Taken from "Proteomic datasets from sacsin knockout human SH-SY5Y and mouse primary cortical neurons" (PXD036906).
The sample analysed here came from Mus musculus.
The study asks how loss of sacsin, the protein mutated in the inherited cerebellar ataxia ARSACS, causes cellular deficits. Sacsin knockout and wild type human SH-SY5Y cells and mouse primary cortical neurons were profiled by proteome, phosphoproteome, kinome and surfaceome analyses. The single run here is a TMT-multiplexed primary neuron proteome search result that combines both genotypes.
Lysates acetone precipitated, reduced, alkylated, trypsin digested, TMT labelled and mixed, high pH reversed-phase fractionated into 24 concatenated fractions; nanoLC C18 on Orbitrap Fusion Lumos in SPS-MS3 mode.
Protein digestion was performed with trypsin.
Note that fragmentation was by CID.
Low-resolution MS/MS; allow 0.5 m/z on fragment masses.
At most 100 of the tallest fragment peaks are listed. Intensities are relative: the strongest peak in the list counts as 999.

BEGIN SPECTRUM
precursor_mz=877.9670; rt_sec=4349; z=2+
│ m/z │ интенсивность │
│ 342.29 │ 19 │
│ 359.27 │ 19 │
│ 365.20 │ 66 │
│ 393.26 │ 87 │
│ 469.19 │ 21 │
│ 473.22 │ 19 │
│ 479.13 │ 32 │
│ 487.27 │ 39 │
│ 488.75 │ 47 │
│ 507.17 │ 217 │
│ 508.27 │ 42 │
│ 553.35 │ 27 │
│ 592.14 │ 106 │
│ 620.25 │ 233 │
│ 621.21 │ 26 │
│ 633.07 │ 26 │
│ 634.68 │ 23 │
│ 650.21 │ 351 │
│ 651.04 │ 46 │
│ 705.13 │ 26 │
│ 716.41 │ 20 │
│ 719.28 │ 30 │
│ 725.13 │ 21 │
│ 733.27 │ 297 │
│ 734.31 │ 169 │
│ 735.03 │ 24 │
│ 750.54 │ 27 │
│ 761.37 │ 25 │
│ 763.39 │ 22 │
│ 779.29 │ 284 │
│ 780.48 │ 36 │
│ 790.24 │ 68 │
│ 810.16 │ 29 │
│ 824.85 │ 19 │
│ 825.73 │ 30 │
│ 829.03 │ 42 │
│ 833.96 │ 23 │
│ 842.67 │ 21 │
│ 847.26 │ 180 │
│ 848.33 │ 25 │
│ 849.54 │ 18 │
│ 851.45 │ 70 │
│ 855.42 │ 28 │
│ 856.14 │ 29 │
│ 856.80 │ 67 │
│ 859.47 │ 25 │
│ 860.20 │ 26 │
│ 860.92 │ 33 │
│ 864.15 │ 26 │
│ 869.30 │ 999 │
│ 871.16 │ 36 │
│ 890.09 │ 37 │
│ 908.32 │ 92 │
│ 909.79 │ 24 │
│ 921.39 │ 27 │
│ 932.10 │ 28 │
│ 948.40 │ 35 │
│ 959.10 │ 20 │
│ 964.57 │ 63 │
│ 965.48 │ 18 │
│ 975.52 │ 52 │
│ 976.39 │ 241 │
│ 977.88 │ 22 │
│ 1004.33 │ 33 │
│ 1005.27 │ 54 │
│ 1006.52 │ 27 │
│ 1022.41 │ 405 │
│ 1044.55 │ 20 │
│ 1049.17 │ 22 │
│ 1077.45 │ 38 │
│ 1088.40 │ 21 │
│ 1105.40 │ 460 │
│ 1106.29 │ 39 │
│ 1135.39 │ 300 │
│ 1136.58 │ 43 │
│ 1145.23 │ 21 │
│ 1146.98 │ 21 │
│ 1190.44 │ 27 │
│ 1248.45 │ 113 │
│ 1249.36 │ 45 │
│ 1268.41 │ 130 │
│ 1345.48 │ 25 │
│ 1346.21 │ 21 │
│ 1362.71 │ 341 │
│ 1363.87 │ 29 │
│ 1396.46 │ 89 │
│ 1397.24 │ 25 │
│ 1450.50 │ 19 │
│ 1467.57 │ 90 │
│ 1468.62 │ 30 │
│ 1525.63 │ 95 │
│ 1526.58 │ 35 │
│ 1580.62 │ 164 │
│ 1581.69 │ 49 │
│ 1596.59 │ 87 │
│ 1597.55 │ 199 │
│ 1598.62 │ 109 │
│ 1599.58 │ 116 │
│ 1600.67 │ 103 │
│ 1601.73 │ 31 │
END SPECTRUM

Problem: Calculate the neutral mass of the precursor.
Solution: Applying (m/z − 1.00728) × 2 yields 1753.919 Da.

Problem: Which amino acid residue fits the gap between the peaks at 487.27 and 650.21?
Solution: The two peaks differ by 162.94; this matches tyrosine (Y), residue mass 163.06.

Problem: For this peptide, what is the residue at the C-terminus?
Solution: Arginine, R.

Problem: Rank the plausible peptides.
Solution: [+229.1629]-YNLLNEEYQALR
Confidence in the match: firm

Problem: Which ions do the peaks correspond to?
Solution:
| m/z | ion |
|---|---|
| 365.20 | a1 |
| 393.26 | b1 |
| 469.19 | y4-H2O |
| 479.13 | a2 |
| 487.27 | y4 |
| 507.17 | b2 |
| 508.27 | b2 M+1 |
| 592.14 | a3 |
| 620.25 | b3 |
| 621.21 | b3 M+1 |
| 650.21 | y5 |
| 651.04 | y5 M+1 |
| 716.41 | b4-NH3 |
| 733.27 | b4 |
| 734.31 | b4 M+1 |
| 779.29 | y6 |
| 780.48 | y6 M+1 |
| 847.26 | b5 |
| 848.33 | b5 M+1 |
| 869.30 | precursor-H2O++ |
| 908.32 | y7 |
| 948.40 | a6 |
| 976.39 | b6 |
| 1004.33 | y8-H2O |
| 1005.27 | y8-NH3 |
| 1022.41 | y8 |
| 1077.45 | a7 |
| 1088.40 | b7-NH3 |
| 1105.40 | b7 |
| 1106.29 | b7 M+1 |
| 1135.39 | y9 |
| 1136.58 | y9 M+1 |
| 1248.45 | y10 |
| 1249.36 | y10 M+1 |
| 1268.41 | b8 |
| 1345.48 | y11-NH3 |
| 1362.71 | y11 |
| 1363.87 | y11 M+1 |
| 1396.46 | b9 |
| 1450.50 | b10-NH3 |
| 1467.57 | b10 |
| 1468.62 | b10 M+1 |
| 1580.62 | b11 |
| 1581.69 | b11 M+1 |

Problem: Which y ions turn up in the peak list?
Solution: y4, y5, y6, y7, y8, y9, y10 and y11.